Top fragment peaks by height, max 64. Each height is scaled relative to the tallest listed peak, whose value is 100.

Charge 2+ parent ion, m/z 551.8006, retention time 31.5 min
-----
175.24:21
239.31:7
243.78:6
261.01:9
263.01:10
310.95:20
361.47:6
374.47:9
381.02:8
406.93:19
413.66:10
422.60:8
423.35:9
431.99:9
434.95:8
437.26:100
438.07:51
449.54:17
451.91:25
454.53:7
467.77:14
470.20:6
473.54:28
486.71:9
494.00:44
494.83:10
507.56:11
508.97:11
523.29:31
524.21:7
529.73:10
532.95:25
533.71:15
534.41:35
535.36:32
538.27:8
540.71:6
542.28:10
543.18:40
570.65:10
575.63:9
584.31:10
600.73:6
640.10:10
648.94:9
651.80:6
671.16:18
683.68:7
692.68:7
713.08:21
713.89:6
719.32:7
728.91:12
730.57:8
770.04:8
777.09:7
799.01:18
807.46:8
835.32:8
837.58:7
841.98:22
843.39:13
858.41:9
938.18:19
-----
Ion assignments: y2 +NK at 261.01, y6 at 671.16, y7 +Q at 799.01, y9++ +DM at 523.29, b4 at 431.99, b7 +ALL at 728.91, b8 +L at 841.98, y2-NH3 at 243.78, b4-H2O at 413.66, b9-H2O at 938.18
Peptide: GDMQALLLNK (prob. 95%)
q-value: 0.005 | Neutral mass: 1101.587 Da | Residues the ladder does not order: D2-M3, A5-L7, N9-K10

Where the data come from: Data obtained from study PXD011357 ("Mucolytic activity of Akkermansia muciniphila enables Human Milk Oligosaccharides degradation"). The biological material was derived from Akkermansia muciniphila ATCC BAA-835. The study asks whether Akkermansia muciniphila can grow on human milk and degrade human milk oligosaccharides using its mucin-degrading enzymes. Label-free proteomics compared cells grown in basal medium with purified mucin (15 h) against cells grown with 10% human milk (48 h), with 4 biological replicates each and each gel lane cut into three slices. Sample details: strain: Muc T (ATCC BAA-835); material: cells; genotype: wild type; medium: basal medium with 0.5% purified mucin; time: 15 h. Digest: trypsin. Tandem mass spectra were obtained on LTQ Orbitrap by means of CID fragmentation. Low-resolution MS/MS; allow 0.5 m/z on fragment masses.